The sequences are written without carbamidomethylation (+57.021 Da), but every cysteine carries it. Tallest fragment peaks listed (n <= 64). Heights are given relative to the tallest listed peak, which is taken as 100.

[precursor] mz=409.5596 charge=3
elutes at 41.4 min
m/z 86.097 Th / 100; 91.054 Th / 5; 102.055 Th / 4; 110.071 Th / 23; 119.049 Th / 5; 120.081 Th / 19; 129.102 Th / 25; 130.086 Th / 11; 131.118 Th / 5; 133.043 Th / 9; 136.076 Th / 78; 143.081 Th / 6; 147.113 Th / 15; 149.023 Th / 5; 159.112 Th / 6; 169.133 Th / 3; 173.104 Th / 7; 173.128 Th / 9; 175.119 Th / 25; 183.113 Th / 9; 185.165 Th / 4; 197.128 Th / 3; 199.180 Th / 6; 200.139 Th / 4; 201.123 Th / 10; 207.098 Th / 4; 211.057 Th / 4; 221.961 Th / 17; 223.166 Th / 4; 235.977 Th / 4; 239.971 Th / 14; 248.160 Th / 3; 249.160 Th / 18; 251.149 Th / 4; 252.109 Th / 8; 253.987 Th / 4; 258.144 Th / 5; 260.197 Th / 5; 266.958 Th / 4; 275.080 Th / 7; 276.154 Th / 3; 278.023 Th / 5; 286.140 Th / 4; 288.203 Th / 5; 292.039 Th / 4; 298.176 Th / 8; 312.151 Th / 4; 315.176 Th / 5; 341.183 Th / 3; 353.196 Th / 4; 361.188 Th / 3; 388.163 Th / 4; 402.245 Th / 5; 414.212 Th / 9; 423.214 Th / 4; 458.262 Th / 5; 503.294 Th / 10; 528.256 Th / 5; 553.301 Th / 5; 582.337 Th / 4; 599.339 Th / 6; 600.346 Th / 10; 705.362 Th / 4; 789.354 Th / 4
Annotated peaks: 175.119 -> y1, 288.203 -> y2, 402.245 -> y3, 503.294 -> y4, 600.346 -> y5, 414.212 -> b3, 528.256 -> b4, 582.337 -> y5-H2O, 249.160 -> a2, 169.133 -> int VP-CO, 197.128 -> int VP, 251.149 -> int IH, 252.109 -> int HN, 298.176 -> int VPT, 86.097 -> immonium L/I, 110.071 -> immonium H, 136.076 -> immonium Y
Top candidate: YIHNVPTNLR
Confidence in the match: near certain
Also possible: n/a
Modified residues: none | Chemical formula: C55H87N17O15 | Share of listed intensity explained: 51% | Neutral mass: 1225.657 Da | Residues the ladder does not order: Y1-H3

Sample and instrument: The sample was obtained from Schistosoma mansoni. Recorded for this sample: material: male head; time: adult, 45 days after mouse infection; sex: male. Proteins were proteolysed with trypsin.